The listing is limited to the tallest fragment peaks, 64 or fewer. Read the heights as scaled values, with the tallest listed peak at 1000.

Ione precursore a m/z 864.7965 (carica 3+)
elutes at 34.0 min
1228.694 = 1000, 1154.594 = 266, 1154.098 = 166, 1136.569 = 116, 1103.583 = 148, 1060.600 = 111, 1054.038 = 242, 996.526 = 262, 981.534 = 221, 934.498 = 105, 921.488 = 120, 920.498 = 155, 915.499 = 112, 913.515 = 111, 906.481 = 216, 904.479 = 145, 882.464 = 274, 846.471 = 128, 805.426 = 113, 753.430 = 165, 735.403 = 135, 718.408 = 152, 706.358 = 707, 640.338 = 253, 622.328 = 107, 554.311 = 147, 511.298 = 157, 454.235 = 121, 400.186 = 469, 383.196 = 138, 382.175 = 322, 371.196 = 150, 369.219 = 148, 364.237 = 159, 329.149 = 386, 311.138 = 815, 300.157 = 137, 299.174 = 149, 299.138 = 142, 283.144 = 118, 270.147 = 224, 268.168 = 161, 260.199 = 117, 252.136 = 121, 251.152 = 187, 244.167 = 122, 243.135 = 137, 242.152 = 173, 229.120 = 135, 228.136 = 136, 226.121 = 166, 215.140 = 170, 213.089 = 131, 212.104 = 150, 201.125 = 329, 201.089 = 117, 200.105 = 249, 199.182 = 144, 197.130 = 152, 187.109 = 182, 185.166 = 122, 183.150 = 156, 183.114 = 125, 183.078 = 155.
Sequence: VSVTVDYIRPASPATETVPAFSER
Assignment confidence: highly likely, 90%
Chemical formula: C115H182N30O38; Calculated monoisotopic mass: 2591.3231 Da; Matched intensity: 21%; Bonds covered: 9 of 23; Taxon: Rattus norvegicus; Observed mass: 2591.368 Da
Marked peaks:
187.109 → b2
268.168 → b3-H2O
369.219 → b4-H2O
706.358 → y6
805.426 → y7
906.481 → y8
996.526 → y18^2
1054.038 → y19^2
1103.583 → y20^2
1136.569 → y10
1154.098 → y21^2
1154.594 → y21^2 13C
Probable second peptide in the scan: EAQAVPATLQELEVTK (2+), giving b2 201.089, b3 329.149, b4 400.186, y6 718.408, y7 846.471, y9 1060.600, y11 1228.694

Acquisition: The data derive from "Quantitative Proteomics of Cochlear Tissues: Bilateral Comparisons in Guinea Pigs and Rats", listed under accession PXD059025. Species in the dataset: Rattus norvegicus and Cavia porcellus. Recorded for this sample: run type: fraction series; material: cochlea (whole tissue); health: healthy; extract: SDS-PAGE in-gel trypsin digest; fraction: gel slice 2. The protein sample was treated with trypsin for digestion. The peptide ions were fragmented by HCD; the mass spectrometer was Q Exactive.